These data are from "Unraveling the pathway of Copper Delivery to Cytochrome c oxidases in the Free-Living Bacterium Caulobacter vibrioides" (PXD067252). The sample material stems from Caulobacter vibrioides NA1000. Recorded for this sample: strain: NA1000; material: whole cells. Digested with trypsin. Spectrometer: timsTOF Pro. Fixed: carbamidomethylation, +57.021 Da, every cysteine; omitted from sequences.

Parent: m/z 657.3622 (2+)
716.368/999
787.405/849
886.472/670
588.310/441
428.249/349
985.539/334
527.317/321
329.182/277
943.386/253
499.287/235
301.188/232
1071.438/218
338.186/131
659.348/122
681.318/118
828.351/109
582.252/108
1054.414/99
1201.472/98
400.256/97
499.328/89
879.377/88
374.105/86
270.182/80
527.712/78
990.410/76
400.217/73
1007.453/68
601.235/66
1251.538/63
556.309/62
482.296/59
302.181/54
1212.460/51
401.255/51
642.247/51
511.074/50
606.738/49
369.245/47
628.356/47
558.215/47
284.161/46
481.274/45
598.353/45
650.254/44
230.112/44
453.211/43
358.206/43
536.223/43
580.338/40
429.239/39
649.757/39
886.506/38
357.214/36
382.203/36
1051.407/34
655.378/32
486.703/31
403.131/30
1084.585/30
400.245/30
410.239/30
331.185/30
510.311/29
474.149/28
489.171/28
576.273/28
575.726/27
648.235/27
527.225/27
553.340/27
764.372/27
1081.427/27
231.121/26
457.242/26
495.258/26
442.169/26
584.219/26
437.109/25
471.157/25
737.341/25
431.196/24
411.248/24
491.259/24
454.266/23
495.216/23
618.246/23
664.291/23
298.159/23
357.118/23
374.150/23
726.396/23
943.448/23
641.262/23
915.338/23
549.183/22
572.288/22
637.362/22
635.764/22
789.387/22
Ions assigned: 230.112 (b3), 270.182 (int(AVV)), 301.188 (a4), 329.182 (b4), 357.214 (int(SAVV)), 400.256 (a5), 410.239 (b5-H2O), 428.249 (b5), 491.259 (y5), 527.317 (b6), 580.338 (b7-H2O), 588.310 (y6), 598.353 (b7), 637.362 (b8-H2O), 655.378 (b8), 659.348 (y7), 716.368 (y8), 787.405 (y9), 886.472 (y10), 985.539 (y11)
Likeliest peptide: ASAVVVAGAPAASSR
How sure: 0.99
Chemical formula: C55H96N18O19 | Calculated mass: 1312.7099 Da | Intensity explained: 55% | Observed mass: 1312.710 Da